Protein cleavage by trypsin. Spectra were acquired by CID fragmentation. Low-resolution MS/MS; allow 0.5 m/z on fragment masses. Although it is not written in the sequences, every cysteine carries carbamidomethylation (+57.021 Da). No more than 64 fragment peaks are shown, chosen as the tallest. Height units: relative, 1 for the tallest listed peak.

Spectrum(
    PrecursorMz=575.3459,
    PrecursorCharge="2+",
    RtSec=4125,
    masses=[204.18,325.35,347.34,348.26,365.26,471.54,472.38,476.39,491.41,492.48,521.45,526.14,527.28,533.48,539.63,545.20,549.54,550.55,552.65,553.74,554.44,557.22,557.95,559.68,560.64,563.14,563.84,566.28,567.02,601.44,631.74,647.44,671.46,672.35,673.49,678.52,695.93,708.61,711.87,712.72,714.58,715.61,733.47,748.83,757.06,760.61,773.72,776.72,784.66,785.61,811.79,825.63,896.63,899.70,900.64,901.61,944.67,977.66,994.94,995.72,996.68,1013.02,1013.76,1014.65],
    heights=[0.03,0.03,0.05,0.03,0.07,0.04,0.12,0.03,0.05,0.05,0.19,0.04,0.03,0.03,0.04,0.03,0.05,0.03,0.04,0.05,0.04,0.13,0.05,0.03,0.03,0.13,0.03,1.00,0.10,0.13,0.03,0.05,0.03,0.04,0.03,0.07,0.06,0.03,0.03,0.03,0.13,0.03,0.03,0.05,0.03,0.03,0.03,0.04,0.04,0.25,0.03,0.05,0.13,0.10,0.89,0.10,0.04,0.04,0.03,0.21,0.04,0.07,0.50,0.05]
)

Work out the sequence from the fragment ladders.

From precursor m/z 575.3459 and charge 2+, the neutral mass comes to 1148.677 Da.

Reading the y ions from the C-terminus, with water plus a proton (19.018) as the start:
y? 325.35: +306.33 = an unread stretch
y? 472.38: +147.03 = F
y? 601.44: +129.06 = E
y? 714.58: +113.14 = L/I
y? 785.61: +71.03 = A
y? 900.64: +115.03 = D
y? 1013.76: +113.12 = L/I
From the final y ion to the whole peptide (MH+): 135.92 = an unread stretch

In the b series, reading runs from the N-terminus and begins at a proton (1.007):
b? 365.26: +364.25 = an unread stretch
b? 549.54: +184.28 = possibly A + L/I, or P + S
b? 678.52: +128.98 = E
b? 825.63: +147.11 = F
b? 896.63: +71.00 = A
b? 995.72: +99.09 = V
From: last b ion; to: whole peptide (MH+ - H2O); difference: 135.95 = an unread stretch

Result: <135.92>LDALEFAV<135.95>, incomplete where a mass is shown. Leu and Ile weigh the same, so both are written L.

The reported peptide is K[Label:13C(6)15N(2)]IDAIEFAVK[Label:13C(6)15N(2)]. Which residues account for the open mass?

135.92: K[Label:13C(6)15N(2)], 136.109 by calculation
135.95: K[Label:13C(6)15N(2)], 136.109 by calculation
Its calculated mass is 1148.678 Da, and the precursor gives 1148.677.

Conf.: 99%
Assigned peaks: y3 (325.35); b3-H2O (347.34); b3 (365.26); y4 (472.38); a5 (521.45); b5 (549.54); precursor-H2O++ (566.28); y5 (601.44); b6 (678.52); y6 (714.58); y6 iso1 (715.61); y7 (785.61); b7 (825.63); b8 (896.63); y8 (900.64); y8 iso1 (901.61); b9-H2O (977.66); b9 (995.72); y9 (1013.76); y9 iso1 (1014.65)